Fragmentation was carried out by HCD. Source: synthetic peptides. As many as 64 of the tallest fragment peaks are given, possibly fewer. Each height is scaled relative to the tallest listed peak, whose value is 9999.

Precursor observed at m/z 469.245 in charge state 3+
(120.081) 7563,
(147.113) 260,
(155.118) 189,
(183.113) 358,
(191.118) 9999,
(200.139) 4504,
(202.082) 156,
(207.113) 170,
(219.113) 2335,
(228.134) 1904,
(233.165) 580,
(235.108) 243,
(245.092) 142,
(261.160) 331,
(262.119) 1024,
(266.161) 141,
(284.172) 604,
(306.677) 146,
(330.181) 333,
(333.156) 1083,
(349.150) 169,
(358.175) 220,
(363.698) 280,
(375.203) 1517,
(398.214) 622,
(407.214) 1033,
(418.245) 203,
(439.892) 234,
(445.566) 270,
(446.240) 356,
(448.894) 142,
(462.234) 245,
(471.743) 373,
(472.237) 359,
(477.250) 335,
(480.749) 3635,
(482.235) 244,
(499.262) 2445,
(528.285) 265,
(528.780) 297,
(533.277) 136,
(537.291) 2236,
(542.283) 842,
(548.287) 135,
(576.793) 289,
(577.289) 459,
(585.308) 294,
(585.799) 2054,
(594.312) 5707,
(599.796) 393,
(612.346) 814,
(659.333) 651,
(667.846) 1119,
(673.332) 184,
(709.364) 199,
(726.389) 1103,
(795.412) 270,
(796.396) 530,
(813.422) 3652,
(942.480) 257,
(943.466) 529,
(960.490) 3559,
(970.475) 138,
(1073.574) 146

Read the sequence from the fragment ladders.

The precursor appears at m/z 469.245 with charge 3+; its neutral mass is 1404.713 Da.

In the y series, reading runs from the C-terminus and begins at water plus a proton (19.018):
y1 147.113: +128.095 = K
y2 284.172: +137.059 = H
y3 398.214: +114.042 = N
y4 499.262: +101.048 = T
y5 612.346: +113.084 = L/I
y6 726.389: +114.043 = N
y7 813.422: +87.033 = S
y8 960.490: +147.068 = F
y9 1073.574: +113.084 = L/I
Beyond the last y ion, up to the whole peptide (MH+): 332.15 = a gap of unknown composition

b series, read from the N-terminus, starting from a proton (1.007):
b2 219.113: +218.106 = tentatively A + F, order unknown
b3 333.156: +114.043 = N
b4 446.240: +113.084 = L/I

These singly charged ions give only part of the sequence: [gap 218.106]NLFSNLTNHK. Any L could be I.

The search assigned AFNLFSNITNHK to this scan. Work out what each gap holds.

The gap of 218.106 is AF, calculated 218.106.
The peptide's calculated mass is 1404.715 Da.

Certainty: confident
Fragment annotation: 147.113 = y1; 284.172 = y2; 398.214 = y3; 499.262 = y4; 612.346 = y5; 306.677 = y5++; 726.389 = y6; 363.698 = y6++; 813.422 = y7; 407.214 = y7++; 960.490 = y8; 480.749 = y8++; 1073.574 = y9; 537.291 = y9++; 594.312 = y10++; 667.846 = y11++; 445.566 = y11+++; 219.113 = b2; 333.156 = b3; 446.240 = b4; 266.161 = y2-H2O; 482.235 = y4-NH3; 709.364 = y6-NH3; 795.412 = y7-H2O; 796.396 = y7-NH3; 942.480 = y8-H2O; 943.466 = y8-NH3; 471.743 = y8-H2O++; 472.237 = y8-NH3++; 528.285 = y9-H2O++; 528.780 = y9-NH3++; 585.308 = y10-H2O++; 585.799 = y10-NH3++; 659.333 = y11-NH3++; 191.118 = a2; 418.245 = a4; 200.139 = int. NL-CO; 202.082 = int. SN; 207.113 = int. FS-CO; 228.134 = int. NL; 233.165 = int. LF-CO; 235.108 = int. FS; 261.160 = int. LF; 262.119 = int. FN; 349.150 = int. FSN; 375.203 = int. FNL; 462.234 = int. NLFS; 120.081 = Imm-F